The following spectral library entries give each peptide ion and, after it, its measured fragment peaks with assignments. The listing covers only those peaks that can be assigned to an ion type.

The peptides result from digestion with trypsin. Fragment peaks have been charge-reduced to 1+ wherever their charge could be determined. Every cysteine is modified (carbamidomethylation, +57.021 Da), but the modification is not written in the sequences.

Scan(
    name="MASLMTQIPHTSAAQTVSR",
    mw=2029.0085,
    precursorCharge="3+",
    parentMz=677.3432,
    mass=[101.071, 104.053, 110.071, 159.112, 173.128, 175.090, 175.118, 187.108, 201.123, 203.085, 230.114, 235.119, 242.149, 272.107, 290.116, 343.145, 343.197, 361.154, 520.272, 661.370, 819.430, 920.479, 1057.542, 1093.536, 1136.582, 1154.590, 1267.681, 1378.700, 1496.784, 1609.805, 1627.817, 1827.928, 1898.959],
    rel_int=[7, 15, 3, 11, 10, 20, 7, 3, 6, 13, 8, 7, 3, 7, 9, 5, 3, 6, 3, 3, 10, 16, 8, 3, 10, 100, 5, 4, 11, 5, 14, 10, 3],
    annotation=["immonium Q", "immonium M", "immonium H", "internal-VS-CO", "internal-SL-CO", "a2", "y1", "internal-VS", "internal-SL", "b2", "internal-TQ", "internal-PH", "internal-QI", "b3-H2O", "b3", "internal-MTQ-H2O", "internal-TQI", "internal-MTQ", "y10-H2O^2", "y6", "y8", "y9", "y10", "b10-NH3", "y11-H2O", "y11", "y12", "y13-NH3", "y14", "y15-H2O", "y15", "y17", "y18"]
)
Estimated confidence: 0.99

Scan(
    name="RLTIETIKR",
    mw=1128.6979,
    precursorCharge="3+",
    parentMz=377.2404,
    mass=[102.055, 112.087, 158.092, 175.119, 303.214, 371.240, 456.331, 484.323, 613.367, 628.376, 646.386, 1129.707],
    rel_int=[28, 15, 17, 100, 29, 59, 20, 31, 22, 18, 23, 14],
    annotation=["immonium E", "immonium R-NH3", "y1-NH3", "y1", "y2", "b3", "a4", "b4", "b5", "y5-H2O", "y5", "p"]
)
Estimated confidence: 0.99